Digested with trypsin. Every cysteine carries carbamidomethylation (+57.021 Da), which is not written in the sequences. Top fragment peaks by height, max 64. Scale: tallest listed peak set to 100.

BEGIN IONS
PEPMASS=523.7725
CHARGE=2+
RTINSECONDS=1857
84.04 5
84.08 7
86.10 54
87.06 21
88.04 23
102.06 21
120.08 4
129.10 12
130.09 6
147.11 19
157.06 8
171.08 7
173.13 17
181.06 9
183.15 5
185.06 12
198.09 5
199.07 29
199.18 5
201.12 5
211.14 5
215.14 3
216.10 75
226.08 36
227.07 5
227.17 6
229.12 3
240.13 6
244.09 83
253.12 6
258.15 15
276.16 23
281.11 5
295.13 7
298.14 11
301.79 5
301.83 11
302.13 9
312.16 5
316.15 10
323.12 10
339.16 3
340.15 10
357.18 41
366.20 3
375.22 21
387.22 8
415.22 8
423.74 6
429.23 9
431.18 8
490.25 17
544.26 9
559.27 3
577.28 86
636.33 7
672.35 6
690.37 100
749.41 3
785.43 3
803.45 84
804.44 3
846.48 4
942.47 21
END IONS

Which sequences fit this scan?
NELLSDVEK - high, 99%

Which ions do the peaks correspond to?
690.37 y6
577.28 y5
803.45 y7
244.09 b2
216.10 a2
86.10 L/I immonium
357.18 b3
226.08 b2-H2O
276.16 y2
88.04 D immonium
102.06 E immonium
87.06 a1
375.22 y3
147.11 y1
490.25 y4
173.13 internal-LS-CO
258.15 y2-H2O
129.10 y1-H2O
298.14 internal-LSD-H2O
340.15 b3-NH3
316.15 internal-LSD
302.13 internal-SDV
429.23 internal-LLSD
415.22 internal-LSDV
431.18 internal-SDVE
84.08 K-NH3 immonium
672.35 y6-H2O
130.09 y1-NH3
227.17 internal-LL
199.18 internal-LL-CO
227.07 b2-NH3
84.04 E-H2O immonium
201.12 internal-LS
229.12 internal-VE
559.27 y5-H2O
339.16 b3-H2O
785.43 y7-H2O

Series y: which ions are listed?
y1, y2, y3, y4, y5, y6 and y7.